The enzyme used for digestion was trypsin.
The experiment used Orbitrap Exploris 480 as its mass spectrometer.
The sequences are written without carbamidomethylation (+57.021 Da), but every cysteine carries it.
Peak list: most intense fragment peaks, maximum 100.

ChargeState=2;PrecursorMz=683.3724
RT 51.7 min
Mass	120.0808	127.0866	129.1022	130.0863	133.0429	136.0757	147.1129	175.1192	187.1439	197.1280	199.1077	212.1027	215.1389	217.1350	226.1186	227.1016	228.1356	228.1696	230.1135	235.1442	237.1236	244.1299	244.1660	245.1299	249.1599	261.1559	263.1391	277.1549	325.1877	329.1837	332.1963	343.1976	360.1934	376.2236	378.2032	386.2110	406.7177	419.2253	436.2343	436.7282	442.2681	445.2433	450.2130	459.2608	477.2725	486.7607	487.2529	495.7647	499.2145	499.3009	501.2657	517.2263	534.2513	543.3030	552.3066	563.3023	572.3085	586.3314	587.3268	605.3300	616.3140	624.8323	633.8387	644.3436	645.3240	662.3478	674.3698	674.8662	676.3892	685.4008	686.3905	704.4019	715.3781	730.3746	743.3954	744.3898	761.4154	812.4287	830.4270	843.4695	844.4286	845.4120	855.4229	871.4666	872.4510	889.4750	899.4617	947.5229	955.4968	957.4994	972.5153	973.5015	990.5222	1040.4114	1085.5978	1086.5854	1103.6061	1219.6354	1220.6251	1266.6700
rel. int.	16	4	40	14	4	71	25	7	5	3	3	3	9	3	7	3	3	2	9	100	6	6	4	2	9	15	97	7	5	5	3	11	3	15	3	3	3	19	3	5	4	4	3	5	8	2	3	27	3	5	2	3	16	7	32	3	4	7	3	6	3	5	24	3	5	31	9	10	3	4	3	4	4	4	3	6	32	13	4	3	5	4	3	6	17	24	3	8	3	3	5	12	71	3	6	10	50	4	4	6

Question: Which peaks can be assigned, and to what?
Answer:
y1 +K: 147.1129
y2 +N: 261.1559
y3 +A: 332.1963
y4 +S: 419.2253
y5 +D: 534.2513
y6 +K: 662.3478
y7 +V: 761.4154
y8 +Q: 889.4750
y8(2+): 445.2433
y9 +T: 990.5222
y9(2+): 495.7647
y10 +L: 1103.6061
y10(2+): 552.3066
y11 +Y: 1266.6700
y11(2+): 633.8387
b2 +VY: 263.1391
b3 +L: 376.2236
b4 +T: 477.2725
b5 +Q: 605.3300
b6 +V: 704.4019
b8 +KD: 947.5229
b11 +SAN: 1219.6354
y1-18: 129.1022
y1-17: 130.0863
y2-17: 244.1299
y5-17: 517.2263
y6-17: 645.3240
y7-17: 744.3898
y8-18: 871.4666
y8-17: 872.4510
y8-18(2+): 436.2343
y8-17(2+): 436.7282
y9-18: 972.5153
y9-17: 973.5015
y9-18(2+): 486.7607
y9-17(2+): 487.2529
y10-18: 1085.5978
y10-17: 1086.5854
y10-18(2+): 543.3030
y11-18(2+): 624.8323
b2-18: 245.1299
b4-18: 459.2608
b6-18: 686.3905
a2: 235.1442
parent-18(2+): 674.3698
parent-17(2+): 674.8662
int(LT-28): 187.1439
int(LT-18): 197.1280
int(TQ-18): 212.1027
int(LT): 215.1389
int(QV): 228.1356
int(VK): 228.1696
int(TQ): 230.1135
int(YL-28): 249.1599
int(YL): 277.1549
int(LTQ-18): 325.1877
int(TQV): 329.1837
int(LTQ): 343.1976
int(YLT-18): 360.1934
int(YLT): 378.2032
int(LTQV): 442.2681
immonium Y: 136.0757

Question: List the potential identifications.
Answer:
* VYLTQVKDSANK, probability 0.99

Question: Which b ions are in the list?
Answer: b2, b3, b4, b5, b6, b8 and b11.

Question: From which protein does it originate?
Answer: Apolipoprotein A-I (LOC127362115, A0A8P4GDQ8), residues 38 to 49.